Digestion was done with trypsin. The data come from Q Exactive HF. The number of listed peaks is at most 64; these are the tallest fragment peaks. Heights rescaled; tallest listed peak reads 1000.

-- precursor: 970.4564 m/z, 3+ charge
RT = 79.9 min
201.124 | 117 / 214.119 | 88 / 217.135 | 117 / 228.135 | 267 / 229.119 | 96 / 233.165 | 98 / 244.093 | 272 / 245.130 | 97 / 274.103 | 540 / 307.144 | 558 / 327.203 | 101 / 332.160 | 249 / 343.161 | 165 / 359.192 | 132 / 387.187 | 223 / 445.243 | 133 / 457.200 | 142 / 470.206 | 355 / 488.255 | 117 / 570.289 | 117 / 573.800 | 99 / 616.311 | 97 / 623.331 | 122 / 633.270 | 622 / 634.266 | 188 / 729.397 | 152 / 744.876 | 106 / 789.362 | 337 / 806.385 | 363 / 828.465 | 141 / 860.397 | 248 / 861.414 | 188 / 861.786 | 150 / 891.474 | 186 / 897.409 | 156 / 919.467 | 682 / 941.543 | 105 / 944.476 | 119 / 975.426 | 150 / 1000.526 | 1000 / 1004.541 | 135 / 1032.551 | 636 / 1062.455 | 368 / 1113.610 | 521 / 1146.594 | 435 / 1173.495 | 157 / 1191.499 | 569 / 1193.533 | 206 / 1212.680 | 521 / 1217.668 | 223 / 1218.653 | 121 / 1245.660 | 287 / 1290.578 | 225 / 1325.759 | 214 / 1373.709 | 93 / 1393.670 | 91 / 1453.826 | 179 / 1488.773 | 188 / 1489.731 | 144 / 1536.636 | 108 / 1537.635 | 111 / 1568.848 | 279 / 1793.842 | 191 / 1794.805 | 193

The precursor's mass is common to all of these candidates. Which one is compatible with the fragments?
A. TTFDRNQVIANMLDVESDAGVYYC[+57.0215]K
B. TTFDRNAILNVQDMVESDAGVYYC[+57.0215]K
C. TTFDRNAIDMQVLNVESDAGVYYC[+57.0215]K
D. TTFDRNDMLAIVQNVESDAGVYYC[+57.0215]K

B. Per candidate, the matched b and y ions number 11 for A, 19 for B, 11 for C and 9 for D.

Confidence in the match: 99%
Annotated peaks:
307.144,y2+
470.206,y3+
633.270,y4+
789.362,y6+
860.397,y7+
975.426,y8+
1062.455,y9+
1191.499,y10+
1290.578,y11+
1536.636,y13+
806.385,b7+
919.467,b8+
1032.551,b9+
1146.594,b10+
573.800,b10++
1245.660,b11+
623.331,b11++
1373.709,b12+
744.876,b13++
1173.495,y10-H2O+
332.160,b3-H2O+
891.474,a8+
1217.668,a11+
201.124,internal VE-CO
214.119,internal NV
228.135,internal LN
229.119,internal VE
244.093,internal QD
274.103,internal SDA
327.203,internal LNV
343.161,internal VQD
1537.635,y13+ 13C